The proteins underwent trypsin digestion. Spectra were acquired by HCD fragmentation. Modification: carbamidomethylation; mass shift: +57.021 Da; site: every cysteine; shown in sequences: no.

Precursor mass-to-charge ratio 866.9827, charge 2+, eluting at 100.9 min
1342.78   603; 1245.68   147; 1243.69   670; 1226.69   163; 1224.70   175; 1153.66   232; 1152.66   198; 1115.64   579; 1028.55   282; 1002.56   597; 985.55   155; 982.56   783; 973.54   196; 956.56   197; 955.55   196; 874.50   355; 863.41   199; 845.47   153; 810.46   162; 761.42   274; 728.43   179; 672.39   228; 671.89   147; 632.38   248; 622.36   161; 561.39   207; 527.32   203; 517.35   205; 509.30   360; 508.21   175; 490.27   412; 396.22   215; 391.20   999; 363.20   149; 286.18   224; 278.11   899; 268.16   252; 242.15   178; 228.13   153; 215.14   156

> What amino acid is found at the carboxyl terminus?
That is lysine (K).

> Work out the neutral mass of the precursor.
It is 1731.951 Da, since (m/z − 1.00728) × 2 gives that value.

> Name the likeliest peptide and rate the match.
(carb)-AYIVQLQIEDLTRK
Reliability: 99%

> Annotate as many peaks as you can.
{"215.14": "internal-LT", "228.13": "internal-VQ", "242.15": "internal-QL", "278.11": "b(2)", "363.20": "a(3)", "391.20": "b(3)", "490.27": "b(4)", "517.35": "y(4)", "622.36": "y(10)²⁺", "632.38": "y(5)", "671.89": "y(11)²⁺", "672.39": "y(11)²⁺ M+1", "728.43": "y(12)²⁺", "761.42": "y(6)", "874.50": "y(7)", "1002.56": "y(8)", "1115.64": "y(9)", "1226.69": "y(10)-NH3", "1243.69": "y(10)", "1342.78": "y(11)"}

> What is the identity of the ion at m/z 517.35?
The peak at m/z 517.35 is y(4): the last 4 residues (LTRK), charge 1+.

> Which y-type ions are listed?
y4, y5, y6, y7, y8, y9, y10, y11 and y12.

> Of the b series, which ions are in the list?
b2, b3 and b4.